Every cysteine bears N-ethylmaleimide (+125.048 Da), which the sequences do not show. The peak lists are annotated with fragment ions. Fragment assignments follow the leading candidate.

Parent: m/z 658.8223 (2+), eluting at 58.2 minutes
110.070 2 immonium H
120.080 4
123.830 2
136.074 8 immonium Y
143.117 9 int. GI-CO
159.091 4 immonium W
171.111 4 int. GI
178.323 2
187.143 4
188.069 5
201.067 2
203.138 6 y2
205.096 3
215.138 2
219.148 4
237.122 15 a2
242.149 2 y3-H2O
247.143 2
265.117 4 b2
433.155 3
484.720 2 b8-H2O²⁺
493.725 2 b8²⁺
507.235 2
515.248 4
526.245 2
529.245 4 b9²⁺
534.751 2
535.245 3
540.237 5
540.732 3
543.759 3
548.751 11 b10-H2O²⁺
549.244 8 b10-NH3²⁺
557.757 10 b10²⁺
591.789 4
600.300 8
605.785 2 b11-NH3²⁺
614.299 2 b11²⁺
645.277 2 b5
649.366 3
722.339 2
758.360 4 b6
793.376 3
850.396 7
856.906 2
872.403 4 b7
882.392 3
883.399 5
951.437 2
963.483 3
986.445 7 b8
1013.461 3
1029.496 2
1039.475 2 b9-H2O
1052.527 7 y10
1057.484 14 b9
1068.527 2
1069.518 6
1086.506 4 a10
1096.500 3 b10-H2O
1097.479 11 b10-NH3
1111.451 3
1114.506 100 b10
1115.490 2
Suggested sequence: TYGWHLNNAGIA (confident, 99%)
Monoisotopic mass: 1315.6309 Da
Mass error: -0.7 ppm
Intensity explained: 68%
Cleavages seen: 8 of 11
Measured neutral mass: 1315.630 Da
Specificity: one end was not made by the enzyme
Residues the ladder does not order: T1-Y2, G3-H5

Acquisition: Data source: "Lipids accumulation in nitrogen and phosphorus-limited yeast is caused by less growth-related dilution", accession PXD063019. The study's record names Yarrowia lipolytica and Rhodotorula toruloides. Conditions of this sample: strain: IFO0880; material: cells; method: label-free data-dependent acquisition, Orbitrap Fusion Lumos. The digest was prepared with trypsin. Fragmentation by HCD.